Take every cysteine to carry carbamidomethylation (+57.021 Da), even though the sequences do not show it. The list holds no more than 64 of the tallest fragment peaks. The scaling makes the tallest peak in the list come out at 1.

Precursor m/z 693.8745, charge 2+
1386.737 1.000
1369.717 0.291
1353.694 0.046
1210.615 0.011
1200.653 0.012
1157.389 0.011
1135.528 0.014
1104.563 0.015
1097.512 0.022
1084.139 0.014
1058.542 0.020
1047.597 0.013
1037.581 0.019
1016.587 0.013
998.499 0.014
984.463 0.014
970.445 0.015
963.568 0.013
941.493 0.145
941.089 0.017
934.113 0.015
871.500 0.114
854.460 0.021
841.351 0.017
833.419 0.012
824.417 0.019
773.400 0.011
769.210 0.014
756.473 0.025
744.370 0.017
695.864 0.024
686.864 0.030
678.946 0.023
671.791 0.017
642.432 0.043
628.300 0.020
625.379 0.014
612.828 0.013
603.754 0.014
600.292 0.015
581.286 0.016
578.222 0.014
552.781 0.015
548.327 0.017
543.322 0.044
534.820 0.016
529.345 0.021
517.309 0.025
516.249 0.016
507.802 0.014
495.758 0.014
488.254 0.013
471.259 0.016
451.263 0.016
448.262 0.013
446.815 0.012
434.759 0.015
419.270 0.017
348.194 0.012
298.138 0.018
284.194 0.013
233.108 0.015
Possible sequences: {"WDK(+86.04)DNLQILR": "low"}
Assigned peaks: p at 1386.737 | y7 at 871.500 | y8++ at 543.322 | y5 at 642.432 | y6 at 756.473 | y7-NH3 at 854.460 | y4 at 529.345 | b3 at 516.249 | a3 at 488.254 | y9 at 1200.653

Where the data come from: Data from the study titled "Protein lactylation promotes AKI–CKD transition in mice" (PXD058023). organism=Mus musculus. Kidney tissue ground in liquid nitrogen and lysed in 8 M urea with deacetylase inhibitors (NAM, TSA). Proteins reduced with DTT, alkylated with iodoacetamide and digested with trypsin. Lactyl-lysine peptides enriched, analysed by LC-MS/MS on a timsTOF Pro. The sample: material: kidney. Protease for the digest: trypsin. Instrument = timsTOF Pro. Fragment m/z values are singly charged equivalents where a charge could be assigned, and as recorded otherwise.